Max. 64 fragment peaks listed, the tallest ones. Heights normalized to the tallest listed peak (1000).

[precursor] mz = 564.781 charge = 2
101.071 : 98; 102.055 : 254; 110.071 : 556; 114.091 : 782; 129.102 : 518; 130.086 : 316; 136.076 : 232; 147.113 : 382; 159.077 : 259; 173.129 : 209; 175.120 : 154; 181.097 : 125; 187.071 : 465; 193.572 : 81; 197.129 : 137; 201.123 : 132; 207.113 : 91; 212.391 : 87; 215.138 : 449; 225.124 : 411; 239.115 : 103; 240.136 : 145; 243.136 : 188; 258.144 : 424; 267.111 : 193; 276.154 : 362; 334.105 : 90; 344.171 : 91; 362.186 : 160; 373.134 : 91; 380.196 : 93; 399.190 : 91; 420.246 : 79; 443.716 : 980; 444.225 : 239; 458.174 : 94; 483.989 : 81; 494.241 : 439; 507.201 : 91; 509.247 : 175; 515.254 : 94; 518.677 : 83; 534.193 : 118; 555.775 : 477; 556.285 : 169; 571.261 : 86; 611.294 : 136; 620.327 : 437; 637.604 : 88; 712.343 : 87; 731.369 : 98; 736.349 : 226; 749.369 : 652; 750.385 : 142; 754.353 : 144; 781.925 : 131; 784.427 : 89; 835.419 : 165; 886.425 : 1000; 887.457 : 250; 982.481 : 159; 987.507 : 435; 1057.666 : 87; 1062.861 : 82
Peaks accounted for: 147.113 -> y(1)+; 276.154 -> y(2)+; 620.327 -> y(6)+; 749.369 -> y(7)+; 886.425 -> y(8)+; 443.716 -> y(8)++; 494.241 -> y(9)++; 243.136 -> b(2)+; 380.196 -> b(3)+; 129.102 -> y(1)-H2O+; 130.086 -> y(1)-NH3+; 258.144 -> y(2)-H2O+; 225.124 -> b(2)-H2O+; 362.186 -> b(3)-H2O+; 114.091 -> a(1)+; 215.138 -> a(2)+; 555.775 -> parent-H2O++; 159.077 -> internal EG-CO; 173.129 -> internal TV-CO; 187.071 -> internal EG; 201.123 -> internal TV; 239.115 -> internal TH; 267.111 -> internal HE; 102.055 -> imm E; 110.071 -> imm H
Peptide call: (+42.01)-VTHEGSTVEK 99%
Modified residues: acetylation on the N-terminus
Molecular formula: C47H77N13O19
Theoretical neutral mass: 1127.5459 Da
Intensity explained: 67%
Observed mass: 1127.547 Da

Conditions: Origin (species): Homo sapiens. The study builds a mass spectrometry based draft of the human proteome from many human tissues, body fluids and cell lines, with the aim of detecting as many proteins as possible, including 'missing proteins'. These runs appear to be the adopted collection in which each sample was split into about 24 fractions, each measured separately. Fragmentation technique: HCD.